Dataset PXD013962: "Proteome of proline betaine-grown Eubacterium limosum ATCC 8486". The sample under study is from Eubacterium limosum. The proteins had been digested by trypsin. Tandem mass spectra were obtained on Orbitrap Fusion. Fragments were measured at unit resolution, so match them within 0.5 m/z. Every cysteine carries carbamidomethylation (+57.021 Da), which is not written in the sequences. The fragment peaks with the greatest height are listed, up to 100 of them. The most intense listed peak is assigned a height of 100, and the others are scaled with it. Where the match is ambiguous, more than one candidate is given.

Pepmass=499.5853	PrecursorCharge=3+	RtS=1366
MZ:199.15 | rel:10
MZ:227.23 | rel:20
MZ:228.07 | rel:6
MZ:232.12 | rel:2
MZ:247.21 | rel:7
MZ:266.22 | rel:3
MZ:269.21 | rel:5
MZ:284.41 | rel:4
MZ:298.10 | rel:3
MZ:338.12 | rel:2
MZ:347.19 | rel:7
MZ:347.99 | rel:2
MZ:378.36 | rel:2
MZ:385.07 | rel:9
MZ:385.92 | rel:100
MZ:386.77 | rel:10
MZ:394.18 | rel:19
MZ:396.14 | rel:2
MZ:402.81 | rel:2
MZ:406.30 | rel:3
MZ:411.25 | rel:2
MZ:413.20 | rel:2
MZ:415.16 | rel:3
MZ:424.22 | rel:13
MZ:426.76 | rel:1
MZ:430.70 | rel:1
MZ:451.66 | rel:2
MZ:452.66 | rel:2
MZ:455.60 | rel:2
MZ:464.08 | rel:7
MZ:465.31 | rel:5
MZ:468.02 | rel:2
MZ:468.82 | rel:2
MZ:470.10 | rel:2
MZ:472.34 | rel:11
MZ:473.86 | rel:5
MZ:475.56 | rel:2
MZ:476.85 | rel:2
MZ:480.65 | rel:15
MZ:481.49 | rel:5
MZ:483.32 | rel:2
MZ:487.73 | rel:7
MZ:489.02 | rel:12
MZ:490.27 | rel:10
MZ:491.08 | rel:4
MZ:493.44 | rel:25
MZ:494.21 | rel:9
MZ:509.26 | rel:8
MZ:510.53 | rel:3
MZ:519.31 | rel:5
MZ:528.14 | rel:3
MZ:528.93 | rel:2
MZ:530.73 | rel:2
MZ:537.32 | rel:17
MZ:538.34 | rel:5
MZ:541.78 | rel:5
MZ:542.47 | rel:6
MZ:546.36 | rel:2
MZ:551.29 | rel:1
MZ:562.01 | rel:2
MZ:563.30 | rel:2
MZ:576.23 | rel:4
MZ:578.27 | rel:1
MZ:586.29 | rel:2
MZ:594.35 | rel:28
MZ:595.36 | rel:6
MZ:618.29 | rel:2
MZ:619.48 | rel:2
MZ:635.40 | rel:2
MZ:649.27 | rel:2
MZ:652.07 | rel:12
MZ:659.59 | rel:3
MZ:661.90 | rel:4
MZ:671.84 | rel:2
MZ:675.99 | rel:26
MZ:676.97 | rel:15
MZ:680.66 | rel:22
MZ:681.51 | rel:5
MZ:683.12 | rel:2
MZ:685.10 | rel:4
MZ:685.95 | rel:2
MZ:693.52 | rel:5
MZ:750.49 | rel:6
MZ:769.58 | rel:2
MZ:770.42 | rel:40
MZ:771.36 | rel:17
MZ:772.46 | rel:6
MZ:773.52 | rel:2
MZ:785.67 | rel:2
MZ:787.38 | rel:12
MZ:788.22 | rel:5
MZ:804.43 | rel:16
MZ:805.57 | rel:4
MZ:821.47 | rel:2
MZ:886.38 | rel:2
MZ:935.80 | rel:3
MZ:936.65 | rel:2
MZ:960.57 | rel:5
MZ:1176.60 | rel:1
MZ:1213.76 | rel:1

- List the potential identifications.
  HGGTAIGVQNFMHK
Posterior probability: 99%
Other candidates: -

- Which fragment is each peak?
  y3 (415.16), y6 (804.43), y8 (960.57), y8^2 (480.65), y12^2 (652.07), y13^2 (680.66), b5 (424.22), b6^2 (269.21), b7 (594.35), b8 (693.52), b8^2 (347.19), b9 (821.47), b9^2 (411.25), b11^2 (541.78), b13^2 (675.99), y2-H2O (266.22), y6-NH3 (787.38), b5-H2O (406.30), b6-H2O (519.31), b6 or y9^2 (537.32), b7 M+1 (595.36), y6-NH3 M+1 (788.22), y6 M+1 (805.57)

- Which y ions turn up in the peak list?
  y3, y6, y8, y12 and y13.

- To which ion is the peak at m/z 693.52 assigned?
  m/z 693.52 is due to b8, that is, the first 8 residues (HGGTAIGV), charge 1+.

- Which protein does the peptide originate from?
  protein-tyrosine-phosphatase (PTZ04_15815, A0ABT5URZ1), residues 113 to 126; it is shared, with other genes numbering 1.